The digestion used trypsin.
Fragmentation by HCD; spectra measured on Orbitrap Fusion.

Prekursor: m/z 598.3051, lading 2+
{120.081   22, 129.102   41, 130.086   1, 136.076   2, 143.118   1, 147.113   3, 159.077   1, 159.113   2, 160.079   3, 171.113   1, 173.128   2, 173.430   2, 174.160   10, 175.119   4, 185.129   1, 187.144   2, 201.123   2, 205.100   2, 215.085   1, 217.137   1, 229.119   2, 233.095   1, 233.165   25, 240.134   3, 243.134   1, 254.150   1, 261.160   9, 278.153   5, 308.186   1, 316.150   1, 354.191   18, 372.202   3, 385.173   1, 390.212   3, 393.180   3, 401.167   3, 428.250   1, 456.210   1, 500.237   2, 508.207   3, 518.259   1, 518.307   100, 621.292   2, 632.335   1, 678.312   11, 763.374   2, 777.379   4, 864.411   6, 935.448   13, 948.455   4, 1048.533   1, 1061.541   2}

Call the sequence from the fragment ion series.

Neutral precursor mass: 1194.596 Da, from m/z 598.3051 at charge 2+.

y fragments, read from the C-terminus, starting with one water and one proton (19.018):
y1 147.113: +128.095 = K
y2 278.153: +131.040 = M
y3 393.180: +115.027 = D
y4 508.207: +115.027 = D
y5 621.292: +113.085 = L/I
y6 678.312: +57.020 = G
y7 777.379: +99.067 = V
y8 864.411: +87.032 = S
y9 935.448: +71.037 = A
y10 1048.533: +113.085 = L/I
Intact peptide (MH+) less the final y ion: 147.07 = F

matched_peptide = FLASVGLDDMK; calculated_mass = 1194.595 Da. Telling L from I takes more than these masses.

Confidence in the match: 99%
Fragment annotation: 147.113 y1 | 278.153 y2 | 393.180 y3 | 508.207 y4 | 621.292 y5 | 678.312 y6 | 777.379 y7 | 864.411 y8 | 935.448 y9 | 1048.533 y10 | 261.160 b2 | 129.102 y1-H2O | 130.086 y1-NH3 | 233.165 a2 | 143.118 internal GL-CO | 159.077 internal AS | 171.113 internal GL | 185.129 internal LA | 201.123 internal LD-CO | 229.119 internal LD | 401.167 internal GLDD | 120.081 F immonium